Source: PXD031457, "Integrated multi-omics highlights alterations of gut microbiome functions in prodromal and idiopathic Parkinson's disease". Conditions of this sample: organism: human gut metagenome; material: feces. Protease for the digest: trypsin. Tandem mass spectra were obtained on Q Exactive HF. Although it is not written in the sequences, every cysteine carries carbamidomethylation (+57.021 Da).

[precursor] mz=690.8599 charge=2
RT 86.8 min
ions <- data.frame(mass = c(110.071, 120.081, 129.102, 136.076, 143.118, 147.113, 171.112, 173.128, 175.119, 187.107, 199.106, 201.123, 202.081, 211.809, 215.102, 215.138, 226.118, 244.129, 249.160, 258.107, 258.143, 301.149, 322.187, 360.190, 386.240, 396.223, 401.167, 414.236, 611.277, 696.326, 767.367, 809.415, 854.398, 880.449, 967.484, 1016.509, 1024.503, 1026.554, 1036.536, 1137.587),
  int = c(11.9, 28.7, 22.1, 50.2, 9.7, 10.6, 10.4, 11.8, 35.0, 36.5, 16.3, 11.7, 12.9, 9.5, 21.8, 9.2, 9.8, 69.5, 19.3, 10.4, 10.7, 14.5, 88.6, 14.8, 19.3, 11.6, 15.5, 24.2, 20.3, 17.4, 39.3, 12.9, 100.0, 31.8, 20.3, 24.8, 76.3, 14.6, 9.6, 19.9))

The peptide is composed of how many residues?
Length: 14 residues.

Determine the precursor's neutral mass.
By the relation M = (m/z − 1.00728) × 2, M is 1379.705 Da.

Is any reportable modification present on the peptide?
Negative.

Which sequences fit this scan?
SGVLGISGVSSDFR, 99%

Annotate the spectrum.
175.119 is y1, 322.187 is y2, 611.277 is y5, 767.367 is y7, 854.398 is y8, 967.484 is y9, 1024.503 is y10, 1137.587 is y11, 244.129 is b3, 414.236 is b5, 226.118 is b3-H2O, 396.223 is b5-H2O, 386.240 is a5, 143.118 is int(LG-CO), 171.112 is int(LG), 173.128 is int(IS-CO), 187.107 is int(VS), 201.123 is int(IS), 258.143 is int(GIS), 120.081 is F immonium

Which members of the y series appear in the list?
y1, y2, y5, y7, y8, y9, y10 and y11.

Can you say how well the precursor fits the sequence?
Expected m/z 690.8595; deviation +0.5 ppm.